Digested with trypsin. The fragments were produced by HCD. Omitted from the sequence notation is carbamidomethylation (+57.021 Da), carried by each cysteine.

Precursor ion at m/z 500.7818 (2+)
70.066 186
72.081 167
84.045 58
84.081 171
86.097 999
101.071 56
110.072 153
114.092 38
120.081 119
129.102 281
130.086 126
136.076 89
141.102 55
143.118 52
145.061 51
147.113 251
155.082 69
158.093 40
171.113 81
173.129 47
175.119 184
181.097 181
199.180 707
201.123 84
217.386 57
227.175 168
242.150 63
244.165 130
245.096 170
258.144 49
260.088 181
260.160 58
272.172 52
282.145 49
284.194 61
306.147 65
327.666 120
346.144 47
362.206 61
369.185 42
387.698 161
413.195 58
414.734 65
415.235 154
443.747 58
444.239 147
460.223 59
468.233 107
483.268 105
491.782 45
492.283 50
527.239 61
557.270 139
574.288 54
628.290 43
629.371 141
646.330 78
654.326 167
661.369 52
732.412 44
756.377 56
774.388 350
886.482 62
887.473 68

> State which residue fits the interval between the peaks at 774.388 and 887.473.
The gap equals 113.085 and corresponds to leucine or isoleucine (L/I), which has a residue mass of 113.084.

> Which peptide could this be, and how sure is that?
LLGAFHNTK (0.98)

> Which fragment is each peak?
84.08 -> imm(K-NH3) | 86.10 -> imm(L/I) | 110.07 -> imm(H) | 120.08 -> imm(F) | 129.10 -> y1-H2O | 130.09 -> y1-NH3 | 143.12 -> int LG-CO | 147.11 -> y1 | 171.11 -> int LG | 199.18 -> a2 | 227.18 -> b2 | 242.15 -> int LGA | 284.19 -> b3 | 362.21 -> y3 | 387.70 -> y7++ | 413.20 -> int GAFH | 444.24 -> y8++ | 491.78 -> parent-H2O++ | 492.28 -> parent-H2O++ isotope | 646.33 -> y5 | 756.38 -> y7-H2O | 774.39 -> y7 | 887.47 -> y8

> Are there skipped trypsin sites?
No missed cleavages.

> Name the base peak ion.
The peak at m/z 86.097 is the ion imm(L/I), which here means the immonium ion of leucine or isoleucine.

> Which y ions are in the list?
y1, y3, y5, y7 and y8.